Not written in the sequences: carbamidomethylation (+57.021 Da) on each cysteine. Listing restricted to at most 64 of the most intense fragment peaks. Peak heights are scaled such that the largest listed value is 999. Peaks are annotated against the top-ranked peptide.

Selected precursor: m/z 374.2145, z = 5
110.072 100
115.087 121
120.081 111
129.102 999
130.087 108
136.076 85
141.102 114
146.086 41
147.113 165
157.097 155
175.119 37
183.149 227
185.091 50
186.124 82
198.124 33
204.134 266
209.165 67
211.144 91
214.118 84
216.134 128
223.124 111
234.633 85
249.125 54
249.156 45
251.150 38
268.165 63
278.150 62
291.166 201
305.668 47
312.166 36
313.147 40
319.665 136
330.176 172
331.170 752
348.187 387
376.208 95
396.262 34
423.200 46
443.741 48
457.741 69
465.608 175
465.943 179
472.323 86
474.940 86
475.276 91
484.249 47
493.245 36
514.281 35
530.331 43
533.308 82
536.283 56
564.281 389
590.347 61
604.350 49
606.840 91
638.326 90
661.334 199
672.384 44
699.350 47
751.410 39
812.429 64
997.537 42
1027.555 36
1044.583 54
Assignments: y_1-H2O at 129.102 | y_4 at 348.187 | y_2 at 204.134 | y_3 at 291.166 | y_4-H2O at 330.176 | y_1 at 147.113 | b_6²⁺ at 319.665 | b_2 at 216.134 | y_5²⁺ at 223.124 | y_1-NH3 at 130.087 | H immonium at 110.072 | b_7²⁺ at 376.208 | b_13³⁺ M+1 at 475.276 | b_6 at 638.326 | b_13³⁺ at 474.940 | Y immonium at 136.076 | y_5-H2O²⁺ at 214.118 | y_2-H2O at 186.124 | b_8²⁺ at 457.741 | int. PLG at 268.165 | int. N[Deamidated]GIH at 423.200 | y_3²⁺ at 146.086 | b_3-H2O at 313.147 | b_7 at 751.410 | b_9 at 1027.555 | b_9²⁺ at 514.281 | int. KPLG at 396.262 | b_2-H2O at 198.124
Leading candidate: SKN[Deamidated]GIHLYLKPLGPGSGK
Confidence in the match: leaning, 70%

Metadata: The sample originates from Mus musculus. Sample conditions: genotype: wild type; material: lung; extract: integral membrane fraction (carbonate-extracted); time: adult. The proteins were cleaved with trypsin.